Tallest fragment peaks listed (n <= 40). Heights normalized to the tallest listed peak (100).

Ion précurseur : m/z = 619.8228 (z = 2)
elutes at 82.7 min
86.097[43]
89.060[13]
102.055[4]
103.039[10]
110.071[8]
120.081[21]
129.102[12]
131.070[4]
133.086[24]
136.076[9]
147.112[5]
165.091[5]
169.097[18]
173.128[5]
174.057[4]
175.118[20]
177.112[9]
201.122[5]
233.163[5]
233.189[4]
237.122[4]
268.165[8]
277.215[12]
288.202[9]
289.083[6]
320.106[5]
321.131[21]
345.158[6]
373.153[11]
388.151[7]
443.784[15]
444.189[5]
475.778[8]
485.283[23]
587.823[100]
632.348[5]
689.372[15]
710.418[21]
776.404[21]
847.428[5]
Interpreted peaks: y1 +R = 175.118, y7^2 = 475.778, b1 +(ac)-M = 174.057, b2 +D = 289.083, b3 +V = 388.151, y7-64^2 = 443.784, prec-64^2 = 587.823, immonium L/I = 86.097, immonium F = 120.081
Sequence: (ac)-MDVFLM(ox)IRR - secure
Modified residues: acetylation on the N-terminus and oxidation on M6; Chemical formula: C54H91N15O14S2; Mass error: -0.1 ppm; Explained intensity: 42%; Backbone bonds with an ion: 4 of 8; Protein match: Elongin-B (ELOB, Q15370); Precursor neutral mass: 1237.631 Da; Stretches of unproven order: F4-R8

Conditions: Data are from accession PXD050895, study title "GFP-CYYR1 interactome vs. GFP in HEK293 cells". Source species: Homo sapiens. Sample conditions: strain: HEK293; material: cell lysate; extract: GFP-Trap affinity pull-down. Digested with trypsin. Data were collected with HCD fragmentation on Q Exactive HF-X.